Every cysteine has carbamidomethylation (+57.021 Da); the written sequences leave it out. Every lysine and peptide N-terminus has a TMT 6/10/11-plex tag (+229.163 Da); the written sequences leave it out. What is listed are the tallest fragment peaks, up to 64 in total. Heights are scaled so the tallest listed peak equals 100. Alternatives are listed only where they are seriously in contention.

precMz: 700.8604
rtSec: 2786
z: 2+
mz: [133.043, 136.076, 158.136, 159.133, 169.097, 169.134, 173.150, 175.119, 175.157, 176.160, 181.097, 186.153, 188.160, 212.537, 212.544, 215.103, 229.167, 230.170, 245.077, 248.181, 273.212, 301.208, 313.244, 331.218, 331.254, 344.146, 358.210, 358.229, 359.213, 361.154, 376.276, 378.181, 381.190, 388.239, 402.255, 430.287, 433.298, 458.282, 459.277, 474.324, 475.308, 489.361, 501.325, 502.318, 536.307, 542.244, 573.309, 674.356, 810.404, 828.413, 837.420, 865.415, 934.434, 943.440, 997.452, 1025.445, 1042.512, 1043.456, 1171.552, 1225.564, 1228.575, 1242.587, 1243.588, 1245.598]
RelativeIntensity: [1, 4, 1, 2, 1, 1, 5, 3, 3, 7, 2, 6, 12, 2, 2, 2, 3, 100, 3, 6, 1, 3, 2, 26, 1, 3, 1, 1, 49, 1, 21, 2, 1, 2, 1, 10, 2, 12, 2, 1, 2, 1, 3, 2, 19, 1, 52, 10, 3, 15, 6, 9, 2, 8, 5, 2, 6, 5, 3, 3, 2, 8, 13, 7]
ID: EVDEYCK (99%)
Modifications: only the fixed ones
Elemental formula: C55[13C]8H99N11[15N]2O20S
Error: +0.2 ppm
Bonds covered: 5 of 6
Protein: Sorbitol dehydrogenase (Sord, Q64442)
Species: Mus musculus
Neutral mass: 1399.706 Da
Matched peaks: C(cam) immonium (133.043); Y immonium (136.076); internal VD (215.103); cleaved tag (230.170); internal DE (245.077); a1 (331.218); internal VDE (344.146); b1 (359.213); y1 (376.276); a2 (430.287); b2 (458.282); y2 (536.307); b3 (573.309); y4-H2O (810.404); y4 (828.413); a5 (837.420); b5 (865.415); y5 (943.440); a6 (997.452); b6 (1025.445); y6 (1042.512)

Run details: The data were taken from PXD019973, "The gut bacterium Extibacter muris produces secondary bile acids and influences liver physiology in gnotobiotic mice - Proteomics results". Derived from Mus musculus. Sample details: material: liver. Proteolysis: trypsin. The instrument used was Q Exactive HF.